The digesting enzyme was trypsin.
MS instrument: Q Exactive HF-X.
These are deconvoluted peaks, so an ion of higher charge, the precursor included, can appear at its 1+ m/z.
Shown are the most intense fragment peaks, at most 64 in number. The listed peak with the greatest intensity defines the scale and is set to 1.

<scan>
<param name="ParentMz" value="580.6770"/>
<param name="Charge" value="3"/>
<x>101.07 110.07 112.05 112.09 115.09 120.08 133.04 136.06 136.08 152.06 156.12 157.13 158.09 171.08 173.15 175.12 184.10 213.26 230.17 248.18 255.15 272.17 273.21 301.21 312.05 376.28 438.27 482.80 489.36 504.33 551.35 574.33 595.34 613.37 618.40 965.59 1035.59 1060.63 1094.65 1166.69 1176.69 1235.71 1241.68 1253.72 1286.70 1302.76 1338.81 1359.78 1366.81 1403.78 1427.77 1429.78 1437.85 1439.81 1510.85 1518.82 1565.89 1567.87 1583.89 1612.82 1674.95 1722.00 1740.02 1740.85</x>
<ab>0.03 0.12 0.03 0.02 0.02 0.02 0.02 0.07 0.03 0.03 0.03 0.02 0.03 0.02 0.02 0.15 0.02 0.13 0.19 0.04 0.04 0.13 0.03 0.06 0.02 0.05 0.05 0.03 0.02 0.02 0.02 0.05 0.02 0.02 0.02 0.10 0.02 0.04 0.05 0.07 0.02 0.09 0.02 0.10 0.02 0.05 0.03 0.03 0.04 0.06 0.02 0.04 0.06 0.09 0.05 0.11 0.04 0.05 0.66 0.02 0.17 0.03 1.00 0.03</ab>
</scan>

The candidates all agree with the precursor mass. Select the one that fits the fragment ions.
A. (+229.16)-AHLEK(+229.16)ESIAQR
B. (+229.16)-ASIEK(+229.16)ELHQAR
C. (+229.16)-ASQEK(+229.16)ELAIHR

A: (+229.16)-AHLEK(+229.16)ESIAQR. How many b and y ions match? 14 for A, 5 for B and 4 for C.

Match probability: 0.99
Peak identities: {"101.07": "Imm-Q", "110.07": "Imm-H", "112.09": "Imm-R-NH3", "158.09": "y1-NH3", "175.12": "y1", "230.17": "intact tag", "273.21": "a1", "301.21": "b1", "438.27": "b2", "551.35": "b3", "574.33": "y5", "595.34": "y8++", "1060.63": "y7", "1166.69": "b6", "1235.71": "b7-H2O", "1253.72": "b7", "1302.76": "y9", "1338.81": "a8", "1366.81": "b8", "1437.85": "b9", "1439.81": "y10", "1565.89": "b10", "1740.02": "parent"}